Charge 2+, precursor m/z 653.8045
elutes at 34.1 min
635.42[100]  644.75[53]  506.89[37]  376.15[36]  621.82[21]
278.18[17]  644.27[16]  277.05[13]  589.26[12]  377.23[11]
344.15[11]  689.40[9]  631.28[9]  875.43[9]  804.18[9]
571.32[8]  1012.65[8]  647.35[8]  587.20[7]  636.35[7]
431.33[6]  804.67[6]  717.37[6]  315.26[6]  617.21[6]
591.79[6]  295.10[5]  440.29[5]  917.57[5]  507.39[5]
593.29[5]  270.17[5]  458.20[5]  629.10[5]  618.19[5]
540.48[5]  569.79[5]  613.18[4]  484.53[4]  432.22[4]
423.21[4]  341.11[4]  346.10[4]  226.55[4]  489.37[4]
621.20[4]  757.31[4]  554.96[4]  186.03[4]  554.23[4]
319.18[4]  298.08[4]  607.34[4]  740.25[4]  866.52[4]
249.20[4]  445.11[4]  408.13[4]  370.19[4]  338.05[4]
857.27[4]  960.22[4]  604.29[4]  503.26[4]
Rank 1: M(+15.99)FHADGEIATAK
Confidence: near certain, 99%
Other contenders: none in contention
Modifications: oxidation on M1; Chemical formula: C56H87N15O19S; Calculated mass: 1305.6023 Da; Precursor error: -6.0 ppm; Share of listed intensity explained: 30%; Bond coverage: 5 of 11; Protein match: FMN hydroxy acid dehydrogenase domain-containing protein (AB1Y20_012453, A0AB34ILC0); Location: 214-225; Organism: Prymnesium parvum; Precursor neutral mass: 1305.594 Da; Residues the ladder does not order: M1-F2, A4-D5, G6-I8, T10-K12
Assignments: 319.18 [y3], 689.40 [y7], 875.43 [y9], 1012.65 [y10], 506.89 [y10^2], 295.10 [b2], 917.57 [b8], 571.32 [y11-H2O^2], 277.05 [b2-H2O], 278.18 [b2-NH3], 804.18 [b7 or y8], 644.75 [precursor-H2O^2]

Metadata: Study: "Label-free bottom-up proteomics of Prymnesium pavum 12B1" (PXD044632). Species sampled: Prymnesium parvum. Conditions of this sample: strain: 12B1; material: lyophilized cell pellet; extract: tryptic peptides (urea/SDS lysate). Cleaved with trypsin. Spectra were recorded on Orbitrap Fusion using CID fragmentation. Expect fragment mass errors of up to 0.5 m/z.